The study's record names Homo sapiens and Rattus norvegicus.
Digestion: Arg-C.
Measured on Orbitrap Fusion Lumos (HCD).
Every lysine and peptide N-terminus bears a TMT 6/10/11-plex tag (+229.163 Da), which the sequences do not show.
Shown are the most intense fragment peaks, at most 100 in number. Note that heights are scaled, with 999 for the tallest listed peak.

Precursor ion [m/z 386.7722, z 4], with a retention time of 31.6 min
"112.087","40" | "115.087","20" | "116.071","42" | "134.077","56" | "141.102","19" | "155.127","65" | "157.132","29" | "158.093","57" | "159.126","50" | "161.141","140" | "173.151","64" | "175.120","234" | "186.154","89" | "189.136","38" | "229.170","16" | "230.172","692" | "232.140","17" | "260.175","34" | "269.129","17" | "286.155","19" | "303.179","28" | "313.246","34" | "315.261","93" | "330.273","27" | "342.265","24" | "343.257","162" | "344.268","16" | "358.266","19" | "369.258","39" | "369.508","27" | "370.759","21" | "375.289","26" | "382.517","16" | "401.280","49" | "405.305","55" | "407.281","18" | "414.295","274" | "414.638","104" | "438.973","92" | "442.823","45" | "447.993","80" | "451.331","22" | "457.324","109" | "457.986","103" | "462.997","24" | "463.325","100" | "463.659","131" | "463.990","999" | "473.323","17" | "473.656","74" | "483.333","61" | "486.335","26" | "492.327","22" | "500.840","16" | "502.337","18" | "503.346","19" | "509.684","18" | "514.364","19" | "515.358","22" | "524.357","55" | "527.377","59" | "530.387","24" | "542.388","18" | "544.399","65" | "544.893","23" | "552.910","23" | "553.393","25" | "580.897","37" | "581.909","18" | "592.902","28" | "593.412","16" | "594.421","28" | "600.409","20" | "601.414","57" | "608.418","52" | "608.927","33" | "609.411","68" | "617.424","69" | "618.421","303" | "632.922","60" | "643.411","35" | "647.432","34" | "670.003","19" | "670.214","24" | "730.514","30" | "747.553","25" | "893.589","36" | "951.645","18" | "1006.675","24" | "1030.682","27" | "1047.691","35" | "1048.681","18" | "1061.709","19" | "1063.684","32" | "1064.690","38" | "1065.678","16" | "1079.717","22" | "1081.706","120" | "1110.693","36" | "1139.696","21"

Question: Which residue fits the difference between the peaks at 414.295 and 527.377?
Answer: Peak-to-peak difference 113.082; matches leucine or isoleucine (L/I), residue mass 113.084.

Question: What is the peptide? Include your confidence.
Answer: IALKKQR (0.99)

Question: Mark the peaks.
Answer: {"112.087": "imm R-NH3", "158.093": "y1-NH3", "175.120": "y1", "230.172": "tag ion", "286.155": "y2-NH3", "303.179": "y2", "315.261": "a1", "343.257": "b1", "382.517": "precursor-NH3^4", "401.280": "y6^3", "414.295": "b2", "414.638": "b5^3", "442.823": "b4^2", "457.324": "b6^3", "500.840": "y4-NH3^2", "515.358": "precursor^3", "527.377": "b3", "542.388": "internal ALK", "592.902": "y6-NH3^2", "601.414": "y6^2", "643.411": "y3-NH3"}

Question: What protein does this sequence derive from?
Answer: Small ribosomal subunit protein eS6 (RPS6, P62753, Homo sapiens), residues 192 to 198 (shared; other genes: 1).

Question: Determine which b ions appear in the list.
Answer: b1, b2, b3, b4, b5 and b6.

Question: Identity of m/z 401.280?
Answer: You are looking at y6^3 at m/z 401.280, which corresponds to the last 6 residues (ALKKQR), charge 3+.

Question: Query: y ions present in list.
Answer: y1, y2 and y6.